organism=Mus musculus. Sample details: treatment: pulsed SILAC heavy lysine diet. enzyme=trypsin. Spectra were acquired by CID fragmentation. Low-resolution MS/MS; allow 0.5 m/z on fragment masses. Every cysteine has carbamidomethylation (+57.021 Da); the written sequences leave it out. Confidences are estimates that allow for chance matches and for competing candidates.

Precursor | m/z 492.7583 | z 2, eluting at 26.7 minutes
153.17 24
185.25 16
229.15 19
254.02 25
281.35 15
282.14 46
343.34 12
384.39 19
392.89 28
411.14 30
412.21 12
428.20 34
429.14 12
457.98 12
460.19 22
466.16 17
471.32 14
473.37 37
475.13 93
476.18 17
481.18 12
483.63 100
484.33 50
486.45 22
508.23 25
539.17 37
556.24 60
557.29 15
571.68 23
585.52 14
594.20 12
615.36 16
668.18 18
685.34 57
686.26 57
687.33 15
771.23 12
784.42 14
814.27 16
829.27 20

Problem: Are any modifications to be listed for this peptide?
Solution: Yes. To be listed: a heavy SILAC label on K8.

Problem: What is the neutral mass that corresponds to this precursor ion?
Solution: 983.502 Da, from (m/z − 1.00728) × 2.

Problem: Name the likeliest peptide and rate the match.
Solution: EAVEQFQK[Label:13C(6)]
Confidence in the match: 0.99

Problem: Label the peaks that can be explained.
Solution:
  483.63 parent-H2O²⁺
  556.24 y4
  686.26 b6-H2O
  685.34 y5
  282.14 b3-H2O
  539.17 b5-H2O or y4-NH3
  428.20 y3
  411.14 b4-H2O or y3-NH3
  392.89 y6²⁺
  153.17 y1
  814.27 b7-H2O
  281.35 y2
  687.33 b6-H2O+i
  784.42 y6
  343.34 y5²⁺